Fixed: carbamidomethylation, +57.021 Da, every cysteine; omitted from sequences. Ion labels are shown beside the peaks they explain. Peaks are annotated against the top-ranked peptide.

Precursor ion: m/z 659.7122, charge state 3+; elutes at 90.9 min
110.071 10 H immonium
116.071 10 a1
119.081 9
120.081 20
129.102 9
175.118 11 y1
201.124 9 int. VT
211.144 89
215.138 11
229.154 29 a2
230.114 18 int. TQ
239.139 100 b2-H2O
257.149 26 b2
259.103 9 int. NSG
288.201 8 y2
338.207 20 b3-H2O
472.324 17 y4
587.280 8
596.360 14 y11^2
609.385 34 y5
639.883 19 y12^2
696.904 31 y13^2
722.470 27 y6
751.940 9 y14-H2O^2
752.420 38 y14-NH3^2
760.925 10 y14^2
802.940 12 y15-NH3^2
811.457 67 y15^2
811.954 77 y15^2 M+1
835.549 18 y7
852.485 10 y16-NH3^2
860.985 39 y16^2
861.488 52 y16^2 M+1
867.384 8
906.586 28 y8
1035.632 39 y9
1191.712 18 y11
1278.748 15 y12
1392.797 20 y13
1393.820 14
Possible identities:
* (ac)-TLVTQNSGVEALIHAILR (confidence 0.99)
Formula: C87H149N25O27; Error: +4.7 ppm; Share of listed intensity explained: 83%; Backbone bonds with an ion: 14 of 17; Taxon: Homo sapiens; Residues the ladder does not order: T1-L2, G8-V9, A15-I16

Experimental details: The sample derives from Homo sapiens. Protease for the digest: trypsin. Fragmentation: HCD.